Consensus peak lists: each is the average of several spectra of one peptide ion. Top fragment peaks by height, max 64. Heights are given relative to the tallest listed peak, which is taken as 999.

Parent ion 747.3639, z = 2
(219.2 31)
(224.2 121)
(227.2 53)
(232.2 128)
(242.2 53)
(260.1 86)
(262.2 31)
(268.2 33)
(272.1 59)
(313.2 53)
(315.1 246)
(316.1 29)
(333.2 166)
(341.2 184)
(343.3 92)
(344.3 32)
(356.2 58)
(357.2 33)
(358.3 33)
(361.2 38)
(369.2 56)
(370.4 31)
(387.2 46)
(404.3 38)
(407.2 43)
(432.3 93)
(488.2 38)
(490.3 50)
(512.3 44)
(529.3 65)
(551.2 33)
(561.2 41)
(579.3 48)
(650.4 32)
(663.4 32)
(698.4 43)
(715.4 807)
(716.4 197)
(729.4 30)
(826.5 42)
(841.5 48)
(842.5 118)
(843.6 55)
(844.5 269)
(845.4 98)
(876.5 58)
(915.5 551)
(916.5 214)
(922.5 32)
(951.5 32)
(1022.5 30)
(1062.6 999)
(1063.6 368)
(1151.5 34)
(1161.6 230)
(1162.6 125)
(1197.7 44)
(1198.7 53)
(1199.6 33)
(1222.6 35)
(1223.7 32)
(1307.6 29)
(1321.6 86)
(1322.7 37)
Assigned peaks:
343.3: y3 +RPA
490.3: y4 +F
715.4: y6 +PQ
358.3: y6²⁺
844.5: y7 +E
915.5: y8 +A
1062.6: y9 +F
1161.6: y10 +V
1321.6: y11 +C(+57.02)
333.2: b3 +ATC(+57.02)
432.3: b4 +V
579.3: b5 +F
650.4: b6 +A
876.5: b8 +EP
1151.5: b10 +QF
1307.6: b11 +R
698.4: y6-NH3
826.5: y7-H2O
315.1: b3-H2O
561.2: b5-H2O
404.3: a4
551.2: a5
716.4: y6 isotope
845.4: y7 isotope
916.5: y8 isotope
1063.6: y9 isotope
1162.6: y10 isotope
1322.7: y11 isotope
Peptide matches: {"ATC(+57.02)VFAEPQFRPA": "99%"}
Calculated monoisotopic mass: 1492.7133 Da
Matched intensity: 72%
Protein match: High-affinity zinc uptake system protein ZnuA (znuA, P39172)
Residues: 250-262
Species: Escherichia coli

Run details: The material is from Escherichia coli. Precursor fragmentation: HCD. The fragment scans are low resolution (about ±0.5 m/z).